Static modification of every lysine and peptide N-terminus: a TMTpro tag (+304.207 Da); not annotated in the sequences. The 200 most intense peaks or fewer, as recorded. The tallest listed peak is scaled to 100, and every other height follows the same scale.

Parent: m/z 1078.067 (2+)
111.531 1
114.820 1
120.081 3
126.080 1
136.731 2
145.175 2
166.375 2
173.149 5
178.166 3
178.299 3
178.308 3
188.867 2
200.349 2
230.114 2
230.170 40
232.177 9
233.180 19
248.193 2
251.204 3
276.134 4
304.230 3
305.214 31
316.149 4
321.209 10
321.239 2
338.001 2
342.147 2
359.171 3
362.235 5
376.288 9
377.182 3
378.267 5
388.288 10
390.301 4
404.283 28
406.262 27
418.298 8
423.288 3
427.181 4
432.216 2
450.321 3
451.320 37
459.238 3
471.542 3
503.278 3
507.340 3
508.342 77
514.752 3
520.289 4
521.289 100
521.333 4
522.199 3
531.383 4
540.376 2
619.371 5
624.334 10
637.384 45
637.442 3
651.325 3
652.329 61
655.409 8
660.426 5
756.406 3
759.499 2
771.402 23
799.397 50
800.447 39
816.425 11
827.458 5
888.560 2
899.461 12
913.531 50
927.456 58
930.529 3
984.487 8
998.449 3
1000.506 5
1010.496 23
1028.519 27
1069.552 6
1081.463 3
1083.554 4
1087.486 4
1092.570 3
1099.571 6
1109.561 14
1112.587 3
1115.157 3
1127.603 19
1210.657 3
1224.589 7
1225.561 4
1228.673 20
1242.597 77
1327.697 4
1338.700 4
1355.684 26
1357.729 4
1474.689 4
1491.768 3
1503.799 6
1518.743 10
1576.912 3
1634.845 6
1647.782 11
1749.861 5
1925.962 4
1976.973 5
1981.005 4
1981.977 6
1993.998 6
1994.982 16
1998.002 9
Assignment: TDMFQTVDLYEGK, probability 99%
Modifications: only the fixed ones | Molecular formula: C84[13C]14H153N17[15N]4O30S | Calculated monoisotopic mass: 2154.1164 Da | Matched intensity: 67% | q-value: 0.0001 | Precursor neutral mass: 2154.119 Da | Order taken from the database: T6-D8
Interpreted peaks: immonium F = 120.081, int QT = 230.114, int FQ = 276.134, cleaved tag = 305.214, int TVD = 316.149, int FQT-H2O = 359.171, int FQT = 377.182, a1 = 378.267, b1 = 406.262, y1 = 451.320, b2-H2O = 503.278, y2 = 508.342, b2 = 521.289, int DMFQ = 522.199, y3-H2O = 619.371, a3 = 624.334, y3 = 637.384, b3 = 652.329, a4 = 771.402, b4 = 799.397, y4 = 800.447, a5 = 899.461, y5 = 913.531, b5 = 927.456, b6-H2O = 1010.496, p-NH3++ = 1069.552, b7-H2O = 1109.561, y8-H2O = 1210.657, b8-H2O = 1224.589, y8 = 1228.673, b8 = 1242.597, b9 = 1355.684, y10 = 1503.799, b10 = 1518.743, y11 = 1634.845, b11 = 1647.782, y12 = 1749.861

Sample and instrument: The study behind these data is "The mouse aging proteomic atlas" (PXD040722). Derived from Mus musculus. Conditions of this sample: strain: C57BL/6J; genotype: wild type; mixed in run: ages 6, 15, 24 and 30 months. The peptides come from proteins digested with trypsin. The spectra were recorded on Orbitrap Fusion Lumos.